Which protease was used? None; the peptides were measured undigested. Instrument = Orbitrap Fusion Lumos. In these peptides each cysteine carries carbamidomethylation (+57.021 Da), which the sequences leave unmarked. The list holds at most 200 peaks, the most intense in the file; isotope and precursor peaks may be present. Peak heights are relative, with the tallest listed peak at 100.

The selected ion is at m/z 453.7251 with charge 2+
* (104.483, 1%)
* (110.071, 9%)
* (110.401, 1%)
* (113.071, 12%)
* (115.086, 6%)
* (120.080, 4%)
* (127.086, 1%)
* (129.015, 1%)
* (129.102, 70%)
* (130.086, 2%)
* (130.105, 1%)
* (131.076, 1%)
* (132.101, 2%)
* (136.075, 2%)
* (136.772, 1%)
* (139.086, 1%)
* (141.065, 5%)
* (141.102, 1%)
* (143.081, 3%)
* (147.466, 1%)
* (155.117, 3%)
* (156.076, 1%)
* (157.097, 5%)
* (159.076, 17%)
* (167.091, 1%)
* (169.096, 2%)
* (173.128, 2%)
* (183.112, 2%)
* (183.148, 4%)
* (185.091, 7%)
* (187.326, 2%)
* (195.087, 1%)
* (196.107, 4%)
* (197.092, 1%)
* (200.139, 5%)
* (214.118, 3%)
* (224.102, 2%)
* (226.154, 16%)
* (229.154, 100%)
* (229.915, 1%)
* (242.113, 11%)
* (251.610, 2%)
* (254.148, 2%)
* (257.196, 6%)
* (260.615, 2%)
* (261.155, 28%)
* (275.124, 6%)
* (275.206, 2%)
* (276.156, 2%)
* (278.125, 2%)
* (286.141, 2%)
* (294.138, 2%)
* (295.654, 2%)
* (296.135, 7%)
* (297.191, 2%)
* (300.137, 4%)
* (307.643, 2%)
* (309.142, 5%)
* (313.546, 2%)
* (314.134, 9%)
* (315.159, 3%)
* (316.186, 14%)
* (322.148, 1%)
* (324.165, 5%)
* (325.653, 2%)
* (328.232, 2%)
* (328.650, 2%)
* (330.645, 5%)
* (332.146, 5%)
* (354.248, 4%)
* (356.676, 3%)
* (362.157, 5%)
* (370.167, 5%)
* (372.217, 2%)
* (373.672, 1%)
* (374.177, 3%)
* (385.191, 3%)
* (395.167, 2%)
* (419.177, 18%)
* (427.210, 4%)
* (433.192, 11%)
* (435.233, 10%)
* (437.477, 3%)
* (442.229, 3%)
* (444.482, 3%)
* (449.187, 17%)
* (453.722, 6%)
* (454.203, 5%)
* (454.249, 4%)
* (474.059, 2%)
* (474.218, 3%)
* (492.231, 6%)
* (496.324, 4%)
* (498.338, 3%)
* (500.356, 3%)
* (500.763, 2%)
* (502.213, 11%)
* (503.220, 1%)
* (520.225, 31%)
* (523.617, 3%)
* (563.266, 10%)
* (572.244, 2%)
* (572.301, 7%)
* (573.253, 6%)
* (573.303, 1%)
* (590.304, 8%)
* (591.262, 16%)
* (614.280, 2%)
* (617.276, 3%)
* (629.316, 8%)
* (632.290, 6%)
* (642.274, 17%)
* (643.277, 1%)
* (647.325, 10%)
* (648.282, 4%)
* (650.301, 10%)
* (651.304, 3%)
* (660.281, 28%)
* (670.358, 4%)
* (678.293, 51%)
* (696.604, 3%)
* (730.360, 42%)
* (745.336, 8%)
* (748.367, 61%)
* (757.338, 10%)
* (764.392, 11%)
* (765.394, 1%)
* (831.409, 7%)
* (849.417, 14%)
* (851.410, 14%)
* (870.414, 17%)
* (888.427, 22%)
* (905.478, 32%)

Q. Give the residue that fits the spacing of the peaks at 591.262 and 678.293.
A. The residue mass of serine (S) is 87.032, which matches the gap of 87.031.

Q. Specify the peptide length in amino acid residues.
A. The peptide has 9 residues.

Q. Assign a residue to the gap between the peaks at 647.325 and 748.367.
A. A gap of 101.042 fits threonine (T), residue mass 101.048.

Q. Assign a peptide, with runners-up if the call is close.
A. GTTGHHSPL (confidence 99%)

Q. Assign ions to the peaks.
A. y(1) 132.101, y(2) 229.154, y(3) 316.186, y(5) 590.304, y(5)^2+ 295.654, y(6) 647.325, y(6)^2+ 324.165, y(7) 748.367, y(8) 849.417, b(2) 159.076, b(6) 591.262, b(6)^2+ 296.135, b(7) 678.293, y(4)-H2O 435.233, y(6)-H2O 629.316, y(6)-H2O^2+ 315.159, y(7)-H2O 730.360, y(8)-H2O 831.409, b(2)-H2O 141.065, b(3)-H2O 242.113, b(6)-H2O 573.253, b(7)-H2O 660.281, b(7)-H2O^2+ 330.645, b(8)-H2O 757.338, a(6) 563.266, a(7) 650.301, parent^2+ 453.722, internal SP-CO 157.097, internal GH-CO 167.091, internal SP 185.091, internal GH 195.087, internal HH 275.124, internal HSP 322.148, internal GHH 332.146, internal HHS 362.157, internal GHHS 419.177, internal TGHH 433.192, immonium H 110.071, a(7) 13C 651.304

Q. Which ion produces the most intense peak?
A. Ion y(2) is the peak at m/z 229.154: the last 2 residues (PL), charge 1+.